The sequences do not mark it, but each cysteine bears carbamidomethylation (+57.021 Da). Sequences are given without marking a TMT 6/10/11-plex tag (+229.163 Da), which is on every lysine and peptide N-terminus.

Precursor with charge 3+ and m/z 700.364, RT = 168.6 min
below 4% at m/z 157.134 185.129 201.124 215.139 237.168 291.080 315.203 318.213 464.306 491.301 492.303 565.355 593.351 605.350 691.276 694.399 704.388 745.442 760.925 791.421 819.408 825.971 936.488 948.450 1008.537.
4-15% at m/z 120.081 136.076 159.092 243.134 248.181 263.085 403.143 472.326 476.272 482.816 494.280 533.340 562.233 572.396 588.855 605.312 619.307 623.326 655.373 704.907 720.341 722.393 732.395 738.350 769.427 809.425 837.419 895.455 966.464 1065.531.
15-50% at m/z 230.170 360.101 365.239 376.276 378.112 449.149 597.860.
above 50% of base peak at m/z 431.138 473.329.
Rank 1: CAGTIYLWNWNDK, probability 90%
Mods: only the fixed ones | Calculated mass: 2098.0712 Da | Backbone bonds with an ion: 8 of 12 | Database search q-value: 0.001 | Protein: Phosphatidate phosphatase LPIN2 (LPIN2, Q92539) | Residues whose order the peaks leave open: C1-T4, W8-N9
Fragment annotation:
136.076: imm Y
159.092: imm W
230.170: intact tag
376.276: y_1
491.301: y_2
605.350: y_3
619.307: b_4
732.395: b_5
791.421: y_4
895.455: b_6
1008.537: b_7

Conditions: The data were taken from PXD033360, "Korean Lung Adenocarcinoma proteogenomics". The sample originates from Homo sapiens. Sample details: material: lung tissue; clinical group: never-smoker lung adenocarcinoma without EGFR or ALK alteration; extract: tryptic peptides, high-pH reversed-phase fraction, global proteome; fraction: 18. The digesting enzyme was trypsin. MS2 spectra: HCD, acquired on Q Exactive.